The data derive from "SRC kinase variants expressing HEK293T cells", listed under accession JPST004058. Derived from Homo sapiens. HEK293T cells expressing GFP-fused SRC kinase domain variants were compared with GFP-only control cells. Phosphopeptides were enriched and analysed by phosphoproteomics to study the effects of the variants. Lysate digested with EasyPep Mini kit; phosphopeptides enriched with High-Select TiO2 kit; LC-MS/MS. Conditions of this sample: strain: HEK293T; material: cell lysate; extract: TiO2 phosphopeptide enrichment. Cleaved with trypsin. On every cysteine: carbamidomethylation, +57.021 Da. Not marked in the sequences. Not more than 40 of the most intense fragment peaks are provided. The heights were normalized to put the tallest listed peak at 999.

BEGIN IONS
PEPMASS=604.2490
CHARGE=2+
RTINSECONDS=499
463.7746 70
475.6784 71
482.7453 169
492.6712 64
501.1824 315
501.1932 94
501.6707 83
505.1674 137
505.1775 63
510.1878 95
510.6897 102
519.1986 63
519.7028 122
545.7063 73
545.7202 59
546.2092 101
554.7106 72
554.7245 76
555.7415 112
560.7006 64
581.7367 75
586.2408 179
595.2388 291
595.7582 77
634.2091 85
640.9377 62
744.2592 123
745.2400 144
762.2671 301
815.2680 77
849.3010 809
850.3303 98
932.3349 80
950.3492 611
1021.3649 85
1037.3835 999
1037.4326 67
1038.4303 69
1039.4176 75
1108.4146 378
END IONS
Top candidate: VASTSQEY[+79.9663]DK
Match probability: 99%
Mods: phosphorylation on Y8
Elemental formula: C47H75N12O23P
Precursor error: +2.4 ppm
Matched intensity: 66%
Protein match: Cyclin-G-associated kinase (GAK, O14976)
Neutral mass: 1206.483 Da
Residues the ladder does not order: Y8-K10
Marked peaks: y8 1037.3835; y6 849.3010; y7 950.3492; y9 1108.4146; y5 762.2671; prec-H2O++ 595.2388; y5-NH3 745.2400; y3 505.1674; y5-H2O 744.2592; y8-H2O++ M+1 510.6897; y8-H2O++ 510.1878; y4 634.2091; y7-H2O 932.3349; y9-H2O++ 545.7063; y9++ 554.7106; y7++ 475.6784; y8++ 519.1986